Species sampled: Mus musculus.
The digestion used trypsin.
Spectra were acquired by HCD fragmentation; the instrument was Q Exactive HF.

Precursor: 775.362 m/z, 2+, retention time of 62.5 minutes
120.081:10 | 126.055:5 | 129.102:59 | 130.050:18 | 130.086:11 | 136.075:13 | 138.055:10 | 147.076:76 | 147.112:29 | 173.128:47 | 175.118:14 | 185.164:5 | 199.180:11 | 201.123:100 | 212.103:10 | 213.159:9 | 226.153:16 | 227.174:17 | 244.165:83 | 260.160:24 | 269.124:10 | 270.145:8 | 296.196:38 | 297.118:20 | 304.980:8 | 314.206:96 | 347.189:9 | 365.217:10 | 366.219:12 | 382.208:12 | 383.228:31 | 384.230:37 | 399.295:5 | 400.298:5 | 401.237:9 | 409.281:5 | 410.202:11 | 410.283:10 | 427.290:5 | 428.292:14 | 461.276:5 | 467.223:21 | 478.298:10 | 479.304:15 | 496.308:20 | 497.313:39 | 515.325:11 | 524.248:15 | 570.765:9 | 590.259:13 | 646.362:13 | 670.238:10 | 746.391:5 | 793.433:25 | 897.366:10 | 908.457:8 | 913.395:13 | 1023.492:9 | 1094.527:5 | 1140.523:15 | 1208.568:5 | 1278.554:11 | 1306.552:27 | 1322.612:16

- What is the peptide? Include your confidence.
  [Gln->pyro-Glu]-QAGGLGGLHWC[Carbamidomethyl]GEPK
Reliability: near certain

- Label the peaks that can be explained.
  y2 = 244.17, y1-H2O = 129.10, y1 = 147.11, b13 = 1306.55, b6 = 467.22, b4 = 297.12, y2-H2O = 226.15, y10 = 1140.52, b7 = 524.25, y7 = 913.40, y5 = 590.26, a5 = 382.21, y1-NH3 = 130.09, b5 = 410.20, a4 = 269.12, a3 = 212.10, y10++ = 570.77
Probably mixed in: KVNNADDFPNLFR/2 at m/z 775.39, with y1 = 175.12, y5 = 646.36, y6 = 793.43, y7 = 908.46, y8 = 1023.49, y9 = 1094.53, y10 = 1208.57, y11 = 1322.61